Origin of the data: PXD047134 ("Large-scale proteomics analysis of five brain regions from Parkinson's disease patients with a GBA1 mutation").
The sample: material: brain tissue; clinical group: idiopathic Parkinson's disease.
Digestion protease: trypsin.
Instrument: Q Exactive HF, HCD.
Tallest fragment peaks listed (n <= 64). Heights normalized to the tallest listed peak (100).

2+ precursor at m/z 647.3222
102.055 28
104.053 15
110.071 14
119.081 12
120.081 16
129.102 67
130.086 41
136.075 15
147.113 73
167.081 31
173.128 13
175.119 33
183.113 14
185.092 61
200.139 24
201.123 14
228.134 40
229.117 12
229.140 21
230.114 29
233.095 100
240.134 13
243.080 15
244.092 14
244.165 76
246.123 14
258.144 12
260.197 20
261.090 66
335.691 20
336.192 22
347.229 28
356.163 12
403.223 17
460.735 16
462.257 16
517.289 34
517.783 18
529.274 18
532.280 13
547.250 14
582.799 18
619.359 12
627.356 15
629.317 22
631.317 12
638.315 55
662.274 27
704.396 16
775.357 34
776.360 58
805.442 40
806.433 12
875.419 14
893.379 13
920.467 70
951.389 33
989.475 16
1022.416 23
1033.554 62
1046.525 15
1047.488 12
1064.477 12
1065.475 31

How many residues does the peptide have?
Residue count: 11.

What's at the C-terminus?
Lysine (K).

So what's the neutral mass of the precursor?
Computed: 1292.630 Da. Method: (m/z − 1.00728) × 2.

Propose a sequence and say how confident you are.
EMLDTNKDSLK 99%

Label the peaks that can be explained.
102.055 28 a1
104.053 15 imm(M)
110.071 14 none
119.081 12 none
120.081 16 none
129.102 67 y1-H2O
130.086 41 y1-NH3
136.075 15 none
147.113 73 y1
167.081 31 none
173.128 13 internal-SL-CO
175.119 33 none
183.113 14 internal-SL-H2O
185.092 61 none
200.139 24 none
201.123 14 internal-SL
228.134 40 none
229.117 12 internal-LD
229.140 21 none
230.114 29 none
233.095 100 a2
240.134 13 none
243.080 15 b2-H2O
244.092 14 none
244.165 76 none
246.123 14 none
258.144 12 none
260.197 20 y2
261.090 66 b2
335.691 20 none
336.192 22 none
347.229 28 y3
356.163 12 b3-H2O
403.223 17 y7(2+)
460.735 16 y8(2+)
462.257 16 y4
517.289 34 none
517.783 18 none
529.274 18 none
532.280 13 none
547.250 14 none
582.799 18 y10(2+)
619.359 12 none
627.356 15 none
629.317 22 none
631.317 12 none
638.315 55 prec-H2O(2+)
662.274 27 none
704.396 16 y6
775.357 34 none
776.360 58 none
805.442 40 y7
806.433 12 none
875.419 14 none
893.379 13 none
920.467 70 y8
951.389 33 none
989.475 16 none
1022.416 23 none
1033.554 62 y9
1046.525 15 none
1047.488 12 none
1064.477 12 none
1065.475 31 none

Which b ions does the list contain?
b2.

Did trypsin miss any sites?
The sequence shows 1: after K7.